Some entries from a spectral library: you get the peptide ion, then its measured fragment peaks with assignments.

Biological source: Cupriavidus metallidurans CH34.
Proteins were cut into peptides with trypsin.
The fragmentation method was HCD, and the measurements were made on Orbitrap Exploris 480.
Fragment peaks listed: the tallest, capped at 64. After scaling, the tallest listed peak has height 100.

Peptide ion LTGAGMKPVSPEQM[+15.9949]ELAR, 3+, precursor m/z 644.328
152.107	20	?
159.077	10	int. TG
169.134	23	?
175.118	21	y1
185.093	5	int. SP
186.087	22	int. GAG
187.144	68	a2
197.129	20	b2-H2O
199.107	15	int. PE-CO
211.143	6	?
215.139	32	b2
227.102	10	int. PE
241.129	30	?
246.156	12	y2
254.150	23	b3-H2O
260.143	11	int. MK
272.163	5	b3
284.161	12	int. PVS
287.134	7	int. TGAG
289.132	6	?
297.120	5	?
317.127	10	int. GAGM
342.178	15	?
355.161	8	int. PEQ
359.240	13	y3
412.258	8	int. KPVS
418.177	9	?
445.225	8	?
463.243	5	b10-NH3++
463.739	6	?
488.281	11	y4
495.240	23	y8++
513.263	6	?
571.320	14	y5-CH4SO
616.357	33	?
635.317	11	y5
636.815	6	y11++
641.345	7	b7-H2O
682.354	6	?
699.377	25	y6-CH4SO
700.865	8	y12++
728.372	9	?
746.356	6	y6-NH3
763.367	15	y6
764.382	7	?
811.407	6	?
826.926	8	y16-CH4SO++
828.422	13	y7-CH4SO
829.423	14	y7-CH4SO M+1
858.924	5	y16++
874.416	5	y7-H2O
877.451	8	y17-CH4SO++
878.436	5	?
892.421	10	y7
909.446	10	y17++
925.478	28	b10-NH3
942.501	6	b10
989.468	22	y8
1012.509	17	y9-CH4SO
1076.504	14	y9
1111.570	6	y10-CH4SO
1191.601	7	?
1208.624	100	y11-CH4SO
1272.620	62	y11
P(correct): 99%

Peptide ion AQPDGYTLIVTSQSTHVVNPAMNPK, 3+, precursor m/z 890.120
183.149	60	?
185.092	9	?
200.103	30	b2
211.144	10	?
213.087	12	?
215.139	6	?
216.097	6	?
244.165	24	y2
247.075	9	?
263.070	30	?
270.108	18	int. PDG
312.155	6	?
344.127	10	?
358.209	11	y3
405.177	18	?
414.181	7	int. NPAM
433.173	9	int. PDGY
445.210	11	?
473.211	5	?
503.261	6	?
516.208	13	?
534.221	6	int. PDGYT
619.307	8	?
629.293	14	?
647.309	12	?
654.307	8	?
657.338	13	y6
662.300	18	?
732.371	10	?
742.363	7	?
760.390	8	?
771.382	12	y7
797.400	7	?
824.418	5	?
840.415	5	?
855.432	13	y16++
870.451	15	y8
879.425	10	?
911.972	7	y17++
912.476	13	y17++ M+1
969.020	10	?
1011.471	5	?
1019.043	10	y19++
1019.564	9	?
1053.542	7	?
1106.575	6	y10
1140.514	6	?
1227.617	5	?
1235.612	8	?
1236.135	8	?
1259.589	18	?
1294.667	9	y12
1295.628	6	?
1307.604	100	?
1309.622	6	?
1323.586	18	?
1422.714	5	y13
1509.741	6	y14
1510.743	6	y14 M+1
1517.724	12	?
1610.804	13	y15
1611.833	7	?
1709.875	11	y16
1822.930	5	y17
P(correct): 99%

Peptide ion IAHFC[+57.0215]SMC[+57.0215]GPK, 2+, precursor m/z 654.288
136.076	7	?
138.066	3	?
141.102	8	?
147.113	18	y1
155.082	3	int. GP
157.134	9	a2
159.076	5	?
166.061	4	?
169.097	10	?
171.112	3	?
175.119	6	?
181.109	10	int. AH-CO
185.128	4	b2
192.077	8	?
209.103	29	int. AH
226.155	7	y2-H2O
242.187	6	?
244.165	20	y2
256.093	5	?
257.140	22	int. HF-CO
278.197	4	?
283.139	7	?
285.135	20	int. HF
301.187	24	y3
304.177	9	b3-H2O
310.176	6	?
322.187	44	b3
327.132	4	?
336.146	3	?
356.170	6	int. AHF
381.213	6	?
432.138	3	?
461.218	18	y4
485.197	7	?
496.238	3	?
546.807	5	?
553.222	4	y9-H2O++
562.226	61	y9++
580.232	4	?
583.203	3	?
592.259	8	y5
597.747	12	y10++
600.224	15	?
636.299	11	?
671.289	4	?
679.289	19	y6
681.277	4	?
699.281	3	?
720.315	4	?
737.345	10	?
738.359	3	?
748.313	3	?
839.319	63	y7
841.418	5	?
880.285	3	?
895.377	4	?
907.454	6	?
968.377	3	y8-H2O
986.387	100	y8
1004.471	3	?
1022.475	13	?
1092.601	3	?
1123.450	9	y9
1194.508	3	?
P(correct): 99%

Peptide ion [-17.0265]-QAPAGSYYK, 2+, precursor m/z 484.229
101.071	9	imm. Q
102.055	11	?
110.071	75	?
120.081	12	?
129.066	20	?
129.102	68	y1-H2O
130.086	40	y1-NH3
136.076	59	imm. Y
141.102	39	?
143.118	9	?
145.060	24	?
147.113	54	y1
155.081	32	a2
158.092	8	?
159.092	7	?
169.097	25	?
171.113	7	?
175.119	29	?
183.076	10	b2
183.149	100	?
200.103	31	?
211.144	39	?
226.119	13	int. PAG
243.146	10	?
266.123	8	?
271.141	12	?
272.141	9	?
280.129	24	b3
290.113	12	int. GSY-H2O
295.140	8	?
296.151	12	?
299.138	7	?
308.124	8	int. GSY
310.176	34	y2
313.151	8	int. PAGS
324.145	9	?
326.184	15	?
342.156	11	?
343.212	9	?
351.167	8	b4
393.195	35	y7++
413.184	11	?
432.256	11	?
448.216	8	?
473.239	10	y3
494.195	9	?
511.299	11	?
512.260	29	?
595.321	17	?
596.323	33	?
611.335	12	?
617.293	47	y5
626.345	10	?
644.374	18	?
658.367	25	?
688.329	67	y6
695.388	13	?
696.395	17	?
757.436	37	?
767.430	13	?
785.379	9	y7
801.456	8	?
830.453	24	?
870.540	10	?
P(correct): 99%